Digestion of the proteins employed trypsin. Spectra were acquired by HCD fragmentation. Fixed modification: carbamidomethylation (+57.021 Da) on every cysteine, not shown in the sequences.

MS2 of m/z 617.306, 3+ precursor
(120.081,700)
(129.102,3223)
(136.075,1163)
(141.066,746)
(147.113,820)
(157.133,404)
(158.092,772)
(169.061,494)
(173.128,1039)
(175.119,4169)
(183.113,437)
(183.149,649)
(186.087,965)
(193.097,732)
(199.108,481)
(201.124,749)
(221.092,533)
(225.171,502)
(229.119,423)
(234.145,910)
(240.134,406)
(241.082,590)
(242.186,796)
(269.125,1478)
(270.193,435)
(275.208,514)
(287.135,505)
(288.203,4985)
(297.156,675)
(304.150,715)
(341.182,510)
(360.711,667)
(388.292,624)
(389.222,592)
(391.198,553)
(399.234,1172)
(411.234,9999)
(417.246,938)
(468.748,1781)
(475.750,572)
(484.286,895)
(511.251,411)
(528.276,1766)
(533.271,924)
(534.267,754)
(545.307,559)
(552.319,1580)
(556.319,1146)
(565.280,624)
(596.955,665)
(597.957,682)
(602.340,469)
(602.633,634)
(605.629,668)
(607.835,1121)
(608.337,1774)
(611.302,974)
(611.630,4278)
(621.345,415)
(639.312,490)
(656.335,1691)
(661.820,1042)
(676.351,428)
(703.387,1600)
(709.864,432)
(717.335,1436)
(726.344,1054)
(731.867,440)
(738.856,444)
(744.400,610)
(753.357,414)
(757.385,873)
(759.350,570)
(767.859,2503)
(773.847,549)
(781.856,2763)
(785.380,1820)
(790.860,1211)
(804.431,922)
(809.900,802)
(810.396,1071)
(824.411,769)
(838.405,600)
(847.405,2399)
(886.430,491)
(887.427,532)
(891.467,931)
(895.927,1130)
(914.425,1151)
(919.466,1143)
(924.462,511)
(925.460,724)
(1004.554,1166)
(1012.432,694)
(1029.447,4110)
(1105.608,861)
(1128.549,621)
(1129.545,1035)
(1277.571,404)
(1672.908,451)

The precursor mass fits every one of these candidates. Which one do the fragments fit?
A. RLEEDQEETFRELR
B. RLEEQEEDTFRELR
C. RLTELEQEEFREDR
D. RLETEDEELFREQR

Best fit: B

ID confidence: 0.99
Peak identities:
120.081: Imm-F
158.092: y1-NH3
175.119: y1
270.193: b2
288.203: y2
360.711: y5^2+
399.234: b3
411.234: y6^2+
417.246: y3
468.748: y7^2+
511.251: b4-NH3
528.276: b4
533.271: y8^2+
534.267: int(TFRE)
556.319: y4-NH3
611.302: precursor-H2O^3+
611.630: precursor-NH3^3+
639.312: b5-NH3
656.335: b5
661.820: y10^2+
703.387: y5-NH3
717.335: b11^2+
726.344: y11^2+
757.385: a6
781.856: b12^2+
785.380: b6
790.860: y12^2+
804.431: y6-NH3
838.405: b13^2+
847.405: y13^2+
886.430: a7
887.427: a7 iso1
914.425: b7
919.466: y7-NH3
925.460: precursor^2+
1029.447: b8
1277.571: b10